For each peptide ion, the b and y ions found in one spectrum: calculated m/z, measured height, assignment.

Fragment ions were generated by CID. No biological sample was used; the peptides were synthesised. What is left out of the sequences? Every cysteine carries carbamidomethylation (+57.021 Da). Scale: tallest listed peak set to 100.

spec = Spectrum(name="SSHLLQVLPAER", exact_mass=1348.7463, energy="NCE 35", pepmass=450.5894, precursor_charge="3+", masses=[175.071, 175.119, 188.103, 213.111, 236.629, 269.653, 293.171, 304.162, 312.130, 333.682, 342.706, 375.199, 383.216, 406.735, 439.758, 463.277, 472.251, 488.285, 523.803, 538.298, 585.336, 588.325, 588.348, 666.357, 684.404, 765.425, 878.509], heights=[1, 1, 1, 1, 8, 1, 5, 1, 1, 2, 1, 2, 10, 1, 100, 1, 68, 1, 1, 1, 4, 1, 1, 2, 2, 6, 3], ann=["b2", "y1", "y3++", "b4++", "y4++", "b5++", "y5++", "y2", "b3", "b6++", "y6++", "y3", "b7++", "y7++", "b8++", "y8++", "y4", "b9++", "b10++", "b5", "y5", "b11++", "y10++", "b6", "y6", "b7", "b8"])

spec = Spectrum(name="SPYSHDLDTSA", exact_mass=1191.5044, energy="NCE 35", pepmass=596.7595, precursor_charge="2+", masses=[177.087, 278.135, 348.155, 393.162, 423.185, 435.187, 458.196, 504.717, 506.246, 508.720, 552.236, 553.243, 572.246, 621.273, 687.273, 758.332, 800.357, 845.364, 915.384, 1008.427, 1016.432, 1103.464], heights=[22, 8, 3, 16, 1, 2, 9, 12, 9, 34, 100, 46, 12, 4, 6, 6, 46, 11, 39, 8, 81, 2], ann=["y2", "y3", "b3", "y4", "y8++", "b4", "b8++", "y9++", "y5", "b9++", "b10++", "y10++", "b5", "y6", "b6", "y7", "b7", "y8", "b8", "y9", "b9", "b10"])

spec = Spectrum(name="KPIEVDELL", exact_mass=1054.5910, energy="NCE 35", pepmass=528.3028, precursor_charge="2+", masses=[226.155, 245.186, 284.179, 339.239, 341.692, 374.229, 406.213, 462.755, 468.282, 489.255, 567.350, 588.324, 682.377, 717.367, 811.420, 830.451, 924.504, 927.503], heights=[2, 16, 1, 7, 1, 2, 8, 62, 7, 8, 18, 3, 7, 3, 52, 2, 100, 1], ann=["b2", "y2", "b5++", "b3", "b6++", "y3", "b7++", "b8++", "b4", "y4", "b5", "y5", "b6", "y6", "b7", "y7", "b8", "y8"])

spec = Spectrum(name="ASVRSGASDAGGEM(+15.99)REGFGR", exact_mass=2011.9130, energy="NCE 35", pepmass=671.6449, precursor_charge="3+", masses=[190.108, 207.627, 232.140, 251.143, 258.145, 283.140, 315.172, 361.191, 379.209, 414.246, 416.201, 434.708, 436.230, 451.720, 480.231, 499.230, 501.278, 508.741, 556.251, 558.299, 565.273, 573.263, 591.770, 629.337, 692.799, 716.369, 721.374, 724.831, 728.318, 756.828, 789.352, 800.344, 817.863, 831.396, 868.409, 878.395, 891.397, 902.433, 919.908, 959.454, 971.445, 997.452, 1016.476, 1054.474, 1111.495, 1145.518, 1182.532, 1292.554], heights=[1, 1, 1, 1, 1, 1, 1, 1, 1, 2, 1, 11, 9, 1, 1, 1, 1, 1, 1, 1, 5, 2, 100, 3, 3, 1, 1, 6, 1, 5, 7, 9, 1, 75, 1, 2, 3, 3, 4, 2, 1, 1, 1, 1, 1, 9, 1, 1], ann=["y3++", "b4++", "y2", "b5++", "b3", "y5++", "b7++", "y6++", "y3", "b4", "b9++", "y7++", "y4", "b10++", "b11++", "y8++", "b5", "b12++", "y10++", "b6", "y5", "b13++", "y11++", "b7", "y13++", "b8", "y6", "b15++", "y14++", "y15++", "b16++", "y16++", "b17++", "b9", "y7", "y17++", "b18++", "b10", "b19++", "b11", "y19++", "y8", "b12", "y9", "y10", "b13", "y11", "b14"])

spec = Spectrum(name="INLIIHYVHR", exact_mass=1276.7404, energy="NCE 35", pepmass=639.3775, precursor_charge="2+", masses=[228.134, 312.178, 341.218, 356.188, 411.246, 412.730, 434.258, 454.302, 469.272, 525.814, 552.322, 567.386, 574.310, 582.835, 704.445, 711.369, 824.453, 867.509, 937.537, 966.577, 1050.621, 1103.636, 1164.664], heights=[27, 9, 50, 6, 13, 6, 1, 25, 13, 37, 1, 6, 44, 27, 17, 92, 100, 11, 31, 13, 10, 13, 1], ann=["b2", "y2", "b3", "y5++", "y3", "y6++", "b7++", "b4", "y7++", "y8++", "b9++", "b5", "y4", "y9++", "b6", "y5", "y6", "b7", "y7", "b8", "y8", "b9", "y9"])

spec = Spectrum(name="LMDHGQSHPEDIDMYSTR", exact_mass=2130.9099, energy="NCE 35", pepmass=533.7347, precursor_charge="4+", masses=[175.119, 182.103, 249.112, 263.635, 276.167, 329.155, 360.159, 363.199, 378.166, 386.668, 416.509, 453.698, 455.203, 484.214, 492.546, 497.218, 502.224, 526.262, 565.245, 566.746, 591.593, 613.772, 619.591, 624.259, 653.273, 657.302, 673.616, 680.801, 682.298, 682.301, 725.817, 738.315, 769.330, 772.329, 789.846, 803.835, 885.367, 885.413, 906.389, 1132.484, 1247.511, 1363.595], heights=[1, 1, 1, 9, 4, 8, 1, 57, 1, 2, 1, 1, 1, 1, 24, 1, 1, 30, 1, 1, 3, 2, 5, 4, 1, 6, 1, 8, 1, 1, 1, 100, 1, 1, 1, 83, 3, 3, 1, 1, 1, 1], ann=["y1", "y3++", "b4++", "y4++", "y2", "y5++", "b3", "y3", "b10+++", "y6++", "b11+++", "b8++", "y11+++", "y12+++", "b13+++", "b4", "b9++", "y4", "y9++", "b10++", "y15+++", "y10++", "b16+++", "b11++", "b17+++", "y5", "y17+++", "b12++", "b6", "y11++", "y12++", "b13++", "b7", "y6", "y13++", "b14++", "b15++", "y7", "b8", "b10", "b11", "y11"])

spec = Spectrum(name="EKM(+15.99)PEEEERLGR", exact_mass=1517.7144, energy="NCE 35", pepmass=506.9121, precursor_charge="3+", masses=[173.116, 175.119, 203.094, 232.140, 251.166, 251.620, 258.145, 315.688, 316.141, 345.224, 380.209, 380.663, 405.180, 444.730, 445.184, 501.326, 509.252, 509.705, 557.778, 587.756, 630.368, 631.276, 631.296, 644.298, 672.809, 695.343, 759.411, 760.318, 888.453, 889.361, 1017.496, 1018.403, 1261.584], heights=[1, 1, 1, 1, 2, 2, 1, 16, 16, 1, 5, 5, 2, 8, 8, 24, 1, 1, 100, 1, 6, 39, 39, 1, 1, 1, 1, 1, 1, 1, 1, 1, 1], ann=["y3++", "y1", "b3++", "y2", "y4++", "b4++", "b2", "y5++", "b5++", "y3", "y6++", "b6++", "b3", "y7++", "b7++", "y4", "y8++", "b8++", "y9++", "b9++", "y5", "b5", "y10++", "b10++", "b11++", "y11++", "y6", "b6", "y7", "b7", "y8", "b8", "y10"])

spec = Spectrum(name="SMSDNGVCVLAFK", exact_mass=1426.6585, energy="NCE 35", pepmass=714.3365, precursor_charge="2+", masses=[219.080, 294.181, 306.112, 365.218, 369.204, 418.739, 421.139, 447.249, 478.302, 504.271, 535.182, 577.371, 592.203, 605.300, 670.820, 691.272, 737.401, 836.470, 851.302, 893.491, 950.371, 1007.534, 1063.455, 1122.561, 1134.492, 1209.593, 1281.560, 1340.634], heights=[8, 31, 5, 52, 1, 1, 8, 1, 55, 7, 8, 18, 4, 97, 12, 31, 100, 16, 7, 49, 17, 30, 29, 23, 30, 63, 20, 1], ann=["b2", "y2", "b3", "y3", "y6++", "y7++", "b4", "y8++", "y4", "y9++", "b5", "y5", "b6", "y11++", "y12++", "b7", "y6", "y7", "b8", "y8", "b9", "y9", "b10", "y10", "b11", "y11", "b12", "y12"])

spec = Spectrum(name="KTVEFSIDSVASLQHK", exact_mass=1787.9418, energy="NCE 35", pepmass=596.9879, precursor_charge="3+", masses=[206.619, 230.150, 263.161, 284.172, 303.168, 306.677, 329.218, 342.195, 346.684, 391.730, 403.226, 412.230, 435.246, 458.261, 460.740, 492.759, 504.256, 525.314, 549.301, 553.790, 589.309, 605.329, 612.346, 666.351, 683.383, 689.367, 692.361, 730.873, 753.396, 780.407, 782.452, 805.445, 821.925, 830.931, 869.484, 920.472, 984.511, 1007.504, 1097.595, 1106.573, 1177.610, 1184.627, 1264.642, 1331.695, 1377.726, 1460.738, 1505.785], heights=[1, 1, 1, 4, 1, 5, 2, 7, 2, 4, 3, 5, 7, 4, 2, 9, 16, 10, 5, 5, 4, 5, 31, 16, 65, 2, 12, 20, 1, 37, 8, 6, 31, 100, 7, 8, 7, 12, 1, 5, 1, 2, 1, 1, 1, 1, 1], ann=["y3++", "b2", "y4++", "y2", "b5++", "y5++", "b3", "y6++", "b6++", "y7++", "b7++", "y3", "y8++", "b4", "b8++", "y9++", "b9++", "y4", "y10++", "b10++", "b11++", "b5", "y5", "y12++", "y6", "b13++", "b6", "y13++", "b14++", "y14++", "y7", "b7", "b15++", "y15++", "y8", "b8", "y9", "b9", "y10", "b10", "b11", "y11", "b12", "y12", "b13", "y13", "b14"])

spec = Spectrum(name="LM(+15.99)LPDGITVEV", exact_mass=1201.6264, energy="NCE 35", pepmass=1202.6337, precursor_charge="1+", masses=[346.197, 374.211, 447.245, 471.264, 560.329, 586.291, 617.350, 643.312, 732.377, 756.396, 829.430, 857.444, 942.514, 956.512, 1085.555, 1089.550], heights=[1, 2, 1, 1, 1, 8, 3, 10, 1, 50, 63, 19, 41, 100, 56, 2], ann=["y3", "b3", "y4", "b4", "y5", "b5", "y6", "b6", "y7", "b7", "y8", "b8", "y9", "b9", "b10", "y10"])

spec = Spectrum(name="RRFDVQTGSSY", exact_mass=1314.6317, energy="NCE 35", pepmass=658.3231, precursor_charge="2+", masses=[269.113, 313.210, 356.145, 401.720, 413.167, 452.243, 460.278, 480.754, 514.214, 524.270, 567.786, 575.305, 580.273, 642.273, 674.373, 741.341, 802.432, 856.368, 903.480, 960.501, 1003.437, 1047.533, 1134.565, 1159.538], heights=[11, 18, 3, 12, 2, 6, 8, 9, 25, 27, 19, 100, 1, 5, 8, 29, 4, 1, 1, 1, 1, 1, 1, 3], ann=["y2", "b2", "y3", "b6++", "y4", "b7++", "b3", "b8++", "y5", "b9++", "b10++", "b4", "y10++", "y6", "b5", "y7", "b6", "y8", "b7", "b8", "y9", "b9", "b10", "y10"])